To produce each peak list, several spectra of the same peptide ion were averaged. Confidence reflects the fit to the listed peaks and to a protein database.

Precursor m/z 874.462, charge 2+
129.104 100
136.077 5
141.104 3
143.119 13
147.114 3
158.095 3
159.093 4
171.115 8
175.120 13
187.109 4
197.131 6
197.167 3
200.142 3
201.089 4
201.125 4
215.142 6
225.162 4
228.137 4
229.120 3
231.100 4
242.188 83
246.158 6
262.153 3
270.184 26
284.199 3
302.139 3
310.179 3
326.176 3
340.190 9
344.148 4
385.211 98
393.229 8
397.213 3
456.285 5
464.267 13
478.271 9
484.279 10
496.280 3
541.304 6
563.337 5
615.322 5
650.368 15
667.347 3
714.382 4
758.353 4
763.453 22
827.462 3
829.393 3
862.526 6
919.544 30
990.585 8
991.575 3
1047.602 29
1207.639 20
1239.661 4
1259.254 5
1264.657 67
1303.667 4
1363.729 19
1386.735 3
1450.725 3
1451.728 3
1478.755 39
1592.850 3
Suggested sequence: (+57.02)-VLDVGC(+57.02)GAGVLSVAFAR
Confidence: almost certain, 99%
Modifications: carbamidomethylation on the N-terminus and carbamidomethylation on C6; Chemical formula: C76H126N22O23S; Monoisotopic mass: 1746.9087 Da; Matched intensity: 84%; Backbone bonds with an ion: 15 of 16; Stretches of unproven order: V1-L2
Identified fragments: 129.104 (a1+), 143.119 (int. VA-CO), 158.095 (y1-NH3+), 171.115 (int. VA), 175.120 (y1+), 187.109 (int. SV), 201.125 (int. LS), 228.137 (int. AGV), 229.120 (int. LD), 242.188 (a2+), 246.158 (y2+), 270.184 (b2+), 385.211 (b3+), 393.229 (y3+), 456.285 (a4+), 464.267 (y4+), 484.279 (b4+), 541.304 (b5+), 563.337 (y5+), 650.368 (y6+), 758.353 (b7+), 763.453 (y7+), 829.393 (b8+), 862.526 (y8+), 919.544 (y9+), 990.585 (y10+), 991.575 (y10+ M+1), 1047.602 (y11+), 1207.639 (y12+), 1264.657 (y13+), 1363.729 (y14+), 1478.755 (y15+)

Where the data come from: Organism: Escherichia coli. The fragmentation method was HCD.